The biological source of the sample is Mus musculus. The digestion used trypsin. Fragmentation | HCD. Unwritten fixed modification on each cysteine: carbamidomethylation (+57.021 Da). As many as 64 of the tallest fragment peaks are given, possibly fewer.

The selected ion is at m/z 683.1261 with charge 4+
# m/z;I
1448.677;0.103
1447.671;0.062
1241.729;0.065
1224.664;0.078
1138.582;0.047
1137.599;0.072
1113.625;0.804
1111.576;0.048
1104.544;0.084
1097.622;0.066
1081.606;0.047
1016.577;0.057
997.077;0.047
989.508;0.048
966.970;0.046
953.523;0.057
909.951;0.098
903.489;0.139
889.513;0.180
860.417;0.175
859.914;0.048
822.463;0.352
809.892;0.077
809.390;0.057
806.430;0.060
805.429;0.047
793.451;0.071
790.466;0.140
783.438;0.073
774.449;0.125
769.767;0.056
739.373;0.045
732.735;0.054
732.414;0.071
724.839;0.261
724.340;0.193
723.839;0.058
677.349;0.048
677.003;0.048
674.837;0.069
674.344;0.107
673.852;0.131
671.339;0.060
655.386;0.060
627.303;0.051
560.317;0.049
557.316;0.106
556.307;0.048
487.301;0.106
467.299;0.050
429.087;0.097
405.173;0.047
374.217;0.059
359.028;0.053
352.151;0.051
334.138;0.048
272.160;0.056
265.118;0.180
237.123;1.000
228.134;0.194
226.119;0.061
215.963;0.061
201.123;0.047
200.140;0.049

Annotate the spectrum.
200.140 → LN-CO internal
201.123 → SI internal
226.119 → PQ internal
228.134 → LN internal
237.123 → a2
265.118 → b2
272.160 → SAL internal
334.138 → b3-H2O
352.151 → b3
374.217 → y3
405.173 → b4-H2O
467.299 → PQLK internal
487.301 → y4
557.316 → y10 2+
769.767 → y21 3+
774.449 → y7
790.466 → y14 2+
793.451 → y22 3+
822.463 → y23 3+
889.513 → y16 2+
903.489 → y8
997.077 → y18 2+
1016.577 → y9
1097.622 → y20 2+
1113.625 → y10
1224.664 → y23-NH3 2+
1241.729 → y11

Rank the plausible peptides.
TYSALNSSKPTPQLKPIESSILAQR (99%)

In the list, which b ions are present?
b2 and b3.

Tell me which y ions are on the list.
y3, y4, y7, y8, y9, y10, y11, y14, y16, y18, y20, y21, y22 and y23.

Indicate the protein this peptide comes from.
Ribosomal protein S6 kinase alpha-1 (Rps6ka1, P18653), residues 690 to 714.